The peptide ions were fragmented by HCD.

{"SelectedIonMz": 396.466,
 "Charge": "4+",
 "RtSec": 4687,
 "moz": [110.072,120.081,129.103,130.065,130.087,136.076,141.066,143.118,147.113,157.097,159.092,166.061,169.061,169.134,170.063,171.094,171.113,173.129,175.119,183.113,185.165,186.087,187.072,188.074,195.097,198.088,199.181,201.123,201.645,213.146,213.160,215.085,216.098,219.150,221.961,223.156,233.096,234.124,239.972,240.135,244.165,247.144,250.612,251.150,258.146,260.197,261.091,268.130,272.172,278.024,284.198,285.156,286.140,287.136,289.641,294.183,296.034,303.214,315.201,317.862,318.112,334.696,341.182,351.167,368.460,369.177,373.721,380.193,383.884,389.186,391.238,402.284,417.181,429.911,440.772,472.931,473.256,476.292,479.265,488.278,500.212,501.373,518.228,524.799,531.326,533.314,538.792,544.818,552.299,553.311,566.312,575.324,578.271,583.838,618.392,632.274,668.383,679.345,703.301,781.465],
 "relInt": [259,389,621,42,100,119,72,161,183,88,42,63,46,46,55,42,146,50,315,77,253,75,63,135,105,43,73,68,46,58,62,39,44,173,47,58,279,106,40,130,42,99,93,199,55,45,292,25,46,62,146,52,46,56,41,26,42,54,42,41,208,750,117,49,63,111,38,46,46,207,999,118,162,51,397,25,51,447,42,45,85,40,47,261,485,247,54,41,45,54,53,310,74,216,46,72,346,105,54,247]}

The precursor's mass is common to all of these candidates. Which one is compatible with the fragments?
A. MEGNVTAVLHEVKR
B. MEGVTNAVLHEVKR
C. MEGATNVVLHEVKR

B
Count the b and y ions that match: 17 for A, 20 for B and 14 for C.

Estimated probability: 99%
Peak annotations:
175.119 y1
303.214 y2
402.284 y3
201.645 y3 2+
531.326 y4
668.383 y5
334.696 y5 2+
781.465 y6
391.238 y6 2+
440.772 y7 2+
294.183 y7 3+
476.292 y8 2+
317.862 y8 3+
533.314 y9 2+
583.838 y10 2+
261.091 b2
318.112 b3
417.181 b4
518.228 b5
632.274 b6
524.799 y9-NH3 2+
575.324 y10-NH3 2+
233.096 a2
389.186 a4
129.103 GV-CO internal
143.118 AV-CO internal
157.097 GV internal
169.061 EG-H2O internal
171.113 AV internal
173.129 VT-CO internal
183.113 VT-H2O internal
185.165 VL-CO internal
186.087 NA internal
187.072 EG internal
198.088 TN-H2O internal
201.123 VT internal
213.160 VL internal
216.098 TN internal
223.156 LH-CO internal
240.135 GVT-H2O internal
251.150 LH internal
258.146 GVT internal
268.130 EGV-H2O internal
284.198 AVL internal
285.156 NAV internal
286.140 EGV internal
287.136 TNA internal
380.193 LHE internal
479.265 VLHE internal
110.072 H immonium